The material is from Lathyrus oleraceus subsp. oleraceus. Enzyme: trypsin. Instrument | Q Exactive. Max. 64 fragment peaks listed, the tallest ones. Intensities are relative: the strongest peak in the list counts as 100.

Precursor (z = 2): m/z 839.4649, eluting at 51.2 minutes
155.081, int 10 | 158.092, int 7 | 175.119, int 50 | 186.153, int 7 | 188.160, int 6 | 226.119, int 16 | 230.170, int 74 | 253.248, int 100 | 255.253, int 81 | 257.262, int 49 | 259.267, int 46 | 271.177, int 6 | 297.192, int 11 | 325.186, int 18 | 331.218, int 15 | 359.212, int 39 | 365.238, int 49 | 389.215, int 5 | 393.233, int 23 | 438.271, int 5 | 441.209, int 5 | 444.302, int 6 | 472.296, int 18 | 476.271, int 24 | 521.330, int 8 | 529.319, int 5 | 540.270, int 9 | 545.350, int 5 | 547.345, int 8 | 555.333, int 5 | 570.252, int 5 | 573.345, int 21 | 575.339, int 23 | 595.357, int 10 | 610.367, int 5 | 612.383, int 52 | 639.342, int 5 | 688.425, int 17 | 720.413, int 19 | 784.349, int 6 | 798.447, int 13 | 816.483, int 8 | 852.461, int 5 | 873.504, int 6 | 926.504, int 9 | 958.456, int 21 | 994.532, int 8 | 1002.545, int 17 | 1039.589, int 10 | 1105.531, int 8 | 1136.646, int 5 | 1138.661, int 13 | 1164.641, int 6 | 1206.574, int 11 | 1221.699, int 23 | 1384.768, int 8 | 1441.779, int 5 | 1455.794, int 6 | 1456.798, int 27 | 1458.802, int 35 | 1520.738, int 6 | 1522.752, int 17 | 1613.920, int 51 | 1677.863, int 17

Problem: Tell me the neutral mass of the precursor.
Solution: Evaluating 2 × (m/z − 1.00728) gives 1676.915 Da.

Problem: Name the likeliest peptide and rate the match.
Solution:
1. (+229.16)-YM(+15.99)VIQGEPGAVIR, high

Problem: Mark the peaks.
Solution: [(175.119, "y1+"), (612.383, "y6+"), (798.447, "y8+"), (926.504, "y9+"), (1039.589, "y10+"), (1138.661, "y11+"), (393.233, "b1+"), (540.270, "b2+"), (639.342, "b3+"), (158.092, "y1-NH3+"), (271.177, "y2-NH3+"), (595.357, "y6-NH3+"), (1221.699, "y12-CH4SO+"), (476.271, "b2-CH4SO+"), (575.339, "b3-CH4SO+"), (688.425, "b4-CH4SO+"), (816.483, "b5-CH4SO+"), (873.504, "b6-CH4SO+"), (1002.545, "b7-CH4SO+"), (365.238, "a1+"), (226.119, "int PGA"), (325.186, "int PGAV"), (438.271, "int PGAVI"), (230.170, "tag ion")]